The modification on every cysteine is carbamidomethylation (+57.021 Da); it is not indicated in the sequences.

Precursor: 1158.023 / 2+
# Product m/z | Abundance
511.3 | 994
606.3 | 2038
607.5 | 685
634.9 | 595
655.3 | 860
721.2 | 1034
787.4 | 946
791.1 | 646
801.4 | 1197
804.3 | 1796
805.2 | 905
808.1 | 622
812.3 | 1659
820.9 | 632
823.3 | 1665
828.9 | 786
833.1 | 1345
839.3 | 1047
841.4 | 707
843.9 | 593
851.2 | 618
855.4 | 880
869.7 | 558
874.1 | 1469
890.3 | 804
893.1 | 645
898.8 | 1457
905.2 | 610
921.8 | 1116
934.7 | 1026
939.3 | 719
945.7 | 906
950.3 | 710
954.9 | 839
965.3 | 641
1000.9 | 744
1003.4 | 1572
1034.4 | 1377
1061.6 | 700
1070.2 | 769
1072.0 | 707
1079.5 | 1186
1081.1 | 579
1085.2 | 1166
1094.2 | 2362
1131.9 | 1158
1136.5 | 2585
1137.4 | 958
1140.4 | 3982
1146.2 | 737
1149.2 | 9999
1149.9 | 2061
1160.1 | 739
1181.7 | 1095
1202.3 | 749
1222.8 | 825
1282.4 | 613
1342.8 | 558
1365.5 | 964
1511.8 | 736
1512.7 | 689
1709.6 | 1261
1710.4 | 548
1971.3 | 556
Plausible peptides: {"KTDENSETETTEQTDTETKK": "near certain, 99%"}
Chemical formula: C91H151N25O45
Monoisotopic mass: 2314.0296 Da
Cleavages seen: 9 of 19
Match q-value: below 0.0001
From protein: PPIC-type PPIASE domain protein (HMPREF0389_00275, D6GRR9)
Species: Filifactor alocis
Measured neutral mass: 2314.031 Da
Residues the ladder does not order: T2-S6, Q13-T14, T16-K20
Fragment ions:
mz,ion
606.3,y5
721.2,y6
950.3,y8
1079.5,y9
820.9,y14^2
1094.2,y19^2
804.3,b7
905.2,b8
1034.4,b9
1365.5,b12
1709.6,b15
1061.6,y9-H2O
787.4,b7-NH3
855.4,b15^2 or y15-H2O^2
1085.2,b19^2 or y19-H2O^2
1149.2,precursor-H2O^2
607.5,y5+i
805.2,b7+i
1710.4,b15+i

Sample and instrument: The sample was sourced from Filifactor alocis. Plate-grown cells (FAA, anaerobic, 3 days) suspended in PBS, digested with PreOmics iST kit; nano-LC C18 (EASY-Spray) 110 min gradient, Orbitrap Fusion DDA, HCD ion trap MS/MS; pooled reference sample for Progenesis label-free quantification. The sample: material: cells; medium: fastidious anaerobe agar; time: 3 days; extract: tryptic digest (PreOmics iST). Digestion was done with trypsin. Acquisition: HCD on Orbitrap Fusion. MS2 resolution: low (0.5 m/z tolerance).